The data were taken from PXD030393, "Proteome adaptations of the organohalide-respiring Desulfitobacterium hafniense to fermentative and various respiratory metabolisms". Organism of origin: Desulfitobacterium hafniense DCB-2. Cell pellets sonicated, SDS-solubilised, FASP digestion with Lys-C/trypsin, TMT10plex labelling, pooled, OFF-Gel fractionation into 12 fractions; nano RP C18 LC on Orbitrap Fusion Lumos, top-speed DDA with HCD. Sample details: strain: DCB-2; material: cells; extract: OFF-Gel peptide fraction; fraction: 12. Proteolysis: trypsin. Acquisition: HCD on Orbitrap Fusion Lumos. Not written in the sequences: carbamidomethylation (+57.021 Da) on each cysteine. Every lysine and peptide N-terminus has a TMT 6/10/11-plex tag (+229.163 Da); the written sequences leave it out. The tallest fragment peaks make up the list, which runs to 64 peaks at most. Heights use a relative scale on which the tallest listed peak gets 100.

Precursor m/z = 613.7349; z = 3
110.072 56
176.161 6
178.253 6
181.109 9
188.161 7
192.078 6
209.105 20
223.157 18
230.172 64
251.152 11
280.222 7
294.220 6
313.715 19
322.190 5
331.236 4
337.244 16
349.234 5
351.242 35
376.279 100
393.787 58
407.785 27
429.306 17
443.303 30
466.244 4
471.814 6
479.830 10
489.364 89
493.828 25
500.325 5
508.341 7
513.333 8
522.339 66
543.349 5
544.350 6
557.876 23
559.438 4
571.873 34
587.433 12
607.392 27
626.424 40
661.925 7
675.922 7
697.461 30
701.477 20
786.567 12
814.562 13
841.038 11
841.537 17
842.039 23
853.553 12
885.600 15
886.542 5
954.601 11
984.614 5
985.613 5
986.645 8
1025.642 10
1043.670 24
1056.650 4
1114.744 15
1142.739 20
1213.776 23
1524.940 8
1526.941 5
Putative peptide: KNIATGVAHIK
Chance of being right: 0.99
Formula: C75[13C]12H150N19[15N]3O20; Calculated mass: 1838.1710 Da; Mass error: +6.4 ppm; Share of listed intensity explained: 77%; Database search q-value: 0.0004; Source protein: Small ribosomal subunit protein uS11 (rpsK, B8G1Z2); Residues: 14-24; Observed mass: 1838.183 Da; Order not shown by the fragments: none
Annotated peaks:
376.28	y1
489.36	y2
626.42	y3
313.72	y3(2+)
697.46	y4
349.23	y4(2+)
853.55	y6
954.60	y7
1025.64	y8
587.43	b1
294.22	b1(2+)
701.48	b2
351.24	b2(2+)
814.56	b3
407.79	b3(2+)
885.60	b4
443.30	b4(2+)
986.65	b5
493.83	b5(2+)
1043.67	b6
522.34	b6(2+)
1142.74	b7
571.87	b7(2+)
1213.78	b8
607.39	b8(2+)
675.92	b9(2+)
513.33	b6-18(2+)
559.44	a1
786.57	a3
1114.74	a7
181.11	internal AH-28
209.11	internal AH
223.16	internal HI-28
251.15	internal HI
322.19	internal AHI
110.07	imm(H)
230.17	cleaved tag